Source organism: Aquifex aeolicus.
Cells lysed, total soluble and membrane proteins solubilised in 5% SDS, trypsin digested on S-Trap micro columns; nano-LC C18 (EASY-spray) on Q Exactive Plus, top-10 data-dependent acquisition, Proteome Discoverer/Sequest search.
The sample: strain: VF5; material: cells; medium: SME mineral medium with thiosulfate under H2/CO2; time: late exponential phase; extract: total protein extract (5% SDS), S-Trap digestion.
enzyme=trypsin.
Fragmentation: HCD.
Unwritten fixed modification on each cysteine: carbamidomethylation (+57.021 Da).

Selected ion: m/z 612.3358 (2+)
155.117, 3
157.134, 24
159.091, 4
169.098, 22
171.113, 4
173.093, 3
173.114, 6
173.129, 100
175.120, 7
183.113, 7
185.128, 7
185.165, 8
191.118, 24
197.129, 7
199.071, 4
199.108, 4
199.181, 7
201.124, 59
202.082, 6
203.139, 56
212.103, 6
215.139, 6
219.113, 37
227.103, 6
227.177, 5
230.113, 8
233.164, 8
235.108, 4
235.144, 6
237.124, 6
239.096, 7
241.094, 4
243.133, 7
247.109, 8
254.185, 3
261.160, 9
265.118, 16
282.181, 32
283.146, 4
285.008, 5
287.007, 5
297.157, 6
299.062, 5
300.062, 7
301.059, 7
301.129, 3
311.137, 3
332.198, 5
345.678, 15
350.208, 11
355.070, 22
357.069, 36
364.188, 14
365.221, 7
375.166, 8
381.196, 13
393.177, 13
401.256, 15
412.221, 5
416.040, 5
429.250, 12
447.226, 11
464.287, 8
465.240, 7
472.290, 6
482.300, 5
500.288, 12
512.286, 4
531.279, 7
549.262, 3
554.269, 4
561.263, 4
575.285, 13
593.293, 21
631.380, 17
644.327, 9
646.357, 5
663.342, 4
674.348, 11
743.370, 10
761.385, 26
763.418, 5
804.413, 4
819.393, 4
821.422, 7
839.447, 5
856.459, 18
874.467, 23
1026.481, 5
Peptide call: TVYTQPALFAI
Reliability: almost certain, 99%
Other contenders: none close
Formula: C59H90N12O16 | Precursor error: -2.2 ppm | Cleavages seen: 7 of 10 | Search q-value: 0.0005 | Source protein: Malonyl CoA-acyl carrier protein transacylase (fabD, O67041) | Position in protein: 75-85 | Measured neutral mass: 1222.657 Da | Peptide ends: one end was not made by the enzyme
Peak annotations:
| m/z | ion |
|---|---|
| 203.139 | y2 |
| 350.208 | y3 |
| 631.380 | y6 |
| 201.124 | b2 |
| 364.188 | b3 |
| 465.240 | b4 |
| 593.293 | b5 |
| 761.385 | b7 |
| 874.467 | b8 |
| 185.128 | y2-H2O |
| 332.198 | y3-H2O |
| 183.113 | b2-H2O |
| 447.226 | b4-H2O |
| 575.285 | b5-H2O |
| 743.370 | b7-H2O |
| 856.459 | b8-H2O |
| 173.129 | a2 |
| 282.181 | int(PAL) |
| 297.157 | int(QPA) |
| 375.166 | int(YTQ-H2O) |
| 393.177 | int(YTQ) |
| 429.250 | int(PALF) |
| 500.288 | int(PALFA) |